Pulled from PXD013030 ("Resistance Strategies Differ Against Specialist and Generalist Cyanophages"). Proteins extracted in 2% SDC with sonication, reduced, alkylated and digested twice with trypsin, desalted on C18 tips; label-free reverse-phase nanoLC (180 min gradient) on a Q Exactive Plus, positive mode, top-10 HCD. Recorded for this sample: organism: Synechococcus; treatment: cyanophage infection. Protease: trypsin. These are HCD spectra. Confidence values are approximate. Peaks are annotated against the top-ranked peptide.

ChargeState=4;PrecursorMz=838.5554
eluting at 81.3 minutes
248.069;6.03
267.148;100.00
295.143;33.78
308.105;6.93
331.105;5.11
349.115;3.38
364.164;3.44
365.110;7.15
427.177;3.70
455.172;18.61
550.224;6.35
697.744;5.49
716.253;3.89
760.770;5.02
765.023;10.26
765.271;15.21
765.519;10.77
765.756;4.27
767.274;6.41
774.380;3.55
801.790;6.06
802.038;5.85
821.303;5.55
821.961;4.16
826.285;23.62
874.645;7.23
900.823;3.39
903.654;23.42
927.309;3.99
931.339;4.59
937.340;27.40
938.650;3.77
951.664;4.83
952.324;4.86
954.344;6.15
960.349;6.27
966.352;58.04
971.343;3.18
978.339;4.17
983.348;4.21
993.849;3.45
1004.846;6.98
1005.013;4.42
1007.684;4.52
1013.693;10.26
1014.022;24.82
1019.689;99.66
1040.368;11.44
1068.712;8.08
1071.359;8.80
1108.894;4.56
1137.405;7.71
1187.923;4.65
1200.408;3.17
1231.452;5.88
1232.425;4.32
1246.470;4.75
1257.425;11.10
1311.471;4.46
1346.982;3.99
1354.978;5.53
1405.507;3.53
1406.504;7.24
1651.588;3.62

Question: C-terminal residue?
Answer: Residue: glutamate (E).

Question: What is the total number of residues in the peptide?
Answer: Length: 29 residues.

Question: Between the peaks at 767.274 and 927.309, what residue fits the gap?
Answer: The gap is 160.035, which matches cysteine (C) with carbamidomethylation, residue mass 160.031.

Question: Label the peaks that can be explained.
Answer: {"y3 +C(cam)GE": 365.11, "y4 +K(cam)": 550.22, "y6 +GC(cam)": 767.27, "y7 +C(cam)": 927.31, "y9 +GS": 1071.36, "y10 +E": 1200.41, "y11 +G": 1257.43, "y12++ +H": 697.74, "y14 +PC(cam)": 1651.59, "y14++": 826.29, "y17++ +NNE": 1004.85, "y18++ +A": 1040.37, "y19++ +H": 1108.89, "y20++ +G": 1137.41, "y21++ +T": 1187.92, "y22++ +S": 1231.45, "y22+++": 821.30, "y23++ +C(cam)": 1311.47, "y23+++": 874.65, "y24++ +S": 1354.98, "y24+++": 903.65, "y25++ +T": 1405.51, "y25+++": 937.34, "y26+++ +S": 966.35, "y27+++ +C(cam)": 1019.69, "y27++++": 765.02, "y28++++ +F": 801.79, "b2 +FF": 295.14, "b3 +C(cam)": 455.17, "b28+++": 1068.71, "a2": 267.15, "a3": 427.18, "internal C(cam)S": 248.07, "internal FC(cam)": 308.11, "internal C(cam)ST-H2O": 331.11, "internal C(cam)ST": 349.12, "y27++++ 13C": 765.27, "y27++++ 13C2": 765.52, "y28++++ 13C": 802.04}

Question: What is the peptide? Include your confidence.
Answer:
* FFC(cam)STSC(cam)STGHANNEPC(cam)HGEGSC(cam)GC(cam)K(cam)C(cam)GE, 0.85